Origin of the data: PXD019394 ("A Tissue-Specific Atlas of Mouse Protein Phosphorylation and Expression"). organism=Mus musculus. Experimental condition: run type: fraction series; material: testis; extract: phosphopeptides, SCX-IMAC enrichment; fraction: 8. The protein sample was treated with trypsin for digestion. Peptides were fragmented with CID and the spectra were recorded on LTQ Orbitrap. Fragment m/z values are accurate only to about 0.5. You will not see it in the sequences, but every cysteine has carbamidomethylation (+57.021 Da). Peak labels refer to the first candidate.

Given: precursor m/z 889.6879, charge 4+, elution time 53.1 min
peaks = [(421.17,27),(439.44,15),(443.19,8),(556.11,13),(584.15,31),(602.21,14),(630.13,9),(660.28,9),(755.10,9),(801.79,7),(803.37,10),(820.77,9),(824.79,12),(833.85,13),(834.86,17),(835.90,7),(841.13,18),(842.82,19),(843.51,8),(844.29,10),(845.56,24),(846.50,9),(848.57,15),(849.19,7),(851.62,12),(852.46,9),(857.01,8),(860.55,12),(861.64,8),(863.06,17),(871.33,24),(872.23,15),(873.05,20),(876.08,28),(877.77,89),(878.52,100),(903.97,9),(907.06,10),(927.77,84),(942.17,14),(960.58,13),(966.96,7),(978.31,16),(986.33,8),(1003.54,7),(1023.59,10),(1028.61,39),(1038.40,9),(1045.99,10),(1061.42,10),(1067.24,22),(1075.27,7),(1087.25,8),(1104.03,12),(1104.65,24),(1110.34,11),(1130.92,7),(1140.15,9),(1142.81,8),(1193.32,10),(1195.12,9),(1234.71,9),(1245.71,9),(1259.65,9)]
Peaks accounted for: 877.77 [y16++], 927.77 [y17++], 978.31 [y18++], 1028.61 [y19++], 1038.40 [y29+++], 660.28 [b6], 1061.42 [b10], 1259.65 [b12], 1023.59 [b19++], 803.37 [b7-NH3]
Peptide candidates:
* NIESSECGPSVVIQTTVPFGVQHLEASEADVQK | 90%
Mods: only the fixed ones
Theoretical neutral mass: 3554.7199 Da
Matched intensity: 27%
Backbone bonds with an ion: 9 of 32
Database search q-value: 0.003
Species: Mus musculus
Order taken from the database: N1-S4, S5-E6, C7-S10, I13-Q14, P18-F19, G20-K33